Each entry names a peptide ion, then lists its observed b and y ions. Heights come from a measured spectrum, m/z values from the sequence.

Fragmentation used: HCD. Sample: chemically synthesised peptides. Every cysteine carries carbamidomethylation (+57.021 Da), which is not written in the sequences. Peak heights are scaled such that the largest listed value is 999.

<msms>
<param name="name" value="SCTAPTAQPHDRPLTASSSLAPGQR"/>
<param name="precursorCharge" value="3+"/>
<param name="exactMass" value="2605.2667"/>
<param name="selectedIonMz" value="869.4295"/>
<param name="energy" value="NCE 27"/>
<masses>1094.067 895.469 1180.109 248.070 349.118 1129.585 420.155 959.498 720.900 778.413 995.017 1045.541 817.351 457.252 846.942 1075.518</masses>
<heights>999 346 211 115 115 115 77 77 58 58 58 58 38 19 19 19</heights>
<assignment>"y21++" "y17++" "y23++" "b2" "b3" "y22++" "b4" "y18++" "y14++" "y15++" "y19++" "y20++" "b8" "y4" "y16++" "b21++"</assignment>
</msms>

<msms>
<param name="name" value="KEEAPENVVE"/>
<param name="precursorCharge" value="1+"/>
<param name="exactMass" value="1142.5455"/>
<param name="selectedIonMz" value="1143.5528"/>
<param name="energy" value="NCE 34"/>
<masses>686.336 897.431 458.225 684.320 996.500 798.363 258.145 757.373 247.129 387.187 555.277 460.240</masses>
<heights>999 904 761 500 476 380 214 190 143 143 95 71</heights>
<assignment>"y6" "b8" "b4" "b6" "b9" "b7" "b2" "y7" "y2" "b3" "b5" "y4"</assignment>
</msms>

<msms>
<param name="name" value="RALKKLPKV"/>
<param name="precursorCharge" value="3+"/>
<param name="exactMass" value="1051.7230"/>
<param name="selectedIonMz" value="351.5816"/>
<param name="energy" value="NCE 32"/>
<masses>469.325 343.234 597.419 341.230 355.755 228.146 246.181 710.504 118.086 299.213 456.318 468.329 404.282 584.413 292.710 235.166 356.758 712.508</masses>
<heights>999 969 719 639 589 529 480 460 420 370 260 180 140 80 30 20 20 20</heights>
<assignment>"b4" "y3" "b5" "b3" "b6++" "b2" "y2" "b6" "y1" "b5++" "y4" "b8++" "b7++" "y5" "y5++" "b4++" "y6++" "y6"</assignment>
</msms>

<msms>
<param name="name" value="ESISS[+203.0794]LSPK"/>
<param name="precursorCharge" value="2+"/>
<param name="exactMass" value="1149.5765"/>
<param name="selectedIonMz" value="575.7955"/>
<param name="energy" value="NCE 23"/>
<masses>821.425 331.198 934.509 217.082 244.166 444.282 734.393 330.166 417.198 1021.541 147.113 467.758</masses>
<heights>999 739 639 500 450 270 260 160 80 70 40 40</heights>
<assignment>"y6" "y3" "y7" "b2" "y2" "y4" "y5" "b3" "b4" "y8" "y1" "y7++"</assignment>
</msms>

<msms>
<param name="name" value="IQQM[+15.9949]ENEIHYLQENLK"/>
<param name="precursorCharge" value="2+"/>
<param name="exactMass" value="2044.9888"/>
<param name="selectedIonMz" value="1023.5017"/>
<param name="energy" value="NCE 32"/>
<masses>1044.547 242.150 907.488 744.425 631.341 374.240 503.282 370.208 1157.631 1400.717 260.197 893.907 147.113 1139.515 1302.578 1529.759 902.930 1286.674 889.372 517.244 966.960 1415.662 1676.795 646.286 838.901 651.793 1002.456 1786.807 765.383 950.449 1672.764 1804.853 579.319</masses>
<heights>999 699 579 509 440 340 340 310 310 280 210 210 180 170 170 170 160 160 110 100 100 100 100 80 70 50 50 50 40 40 40 40 30</heights>
<assignment>"y8" "b2" "y7" "y6" "y5" "y3" "y4" "b3" "y9" "y11" "y2" "b14++" "y1" "b9" "b10" "y12" "y14++" "y10" "b7" "b4" "y15++" "b11" "y13" "b5" "y13++" "b10++" "b8" "b14" "y12++" "b15++" "b13" "y14" "y9++"</assignment>
</msms>

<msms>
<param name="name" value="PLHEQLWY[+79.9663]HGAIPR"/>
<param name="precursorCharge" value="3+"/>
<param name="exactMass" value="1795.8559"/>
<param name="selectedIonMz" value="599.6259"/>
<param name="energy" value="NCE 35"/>
<masses>513.314 272.172 650.373 175.119 325.690 893.403 1079.482 211.144 456.293 596.787 540.245 718.388 605.304 793.867 725.337 1192.566 385.256 348.203</masses>
<heights>999 729 659 440 390 300 300 240 150 140 130 130 110 110 100 100 90 80</heights>
<assignment>"y5" "y2" "y6" "y1" "y6++" "y7" "y8" "b2" "y4" "y9++" "y8++" "b6" "b5" "y12++" "y11++" "y9" "y3" "b3"</assignment>
</msms>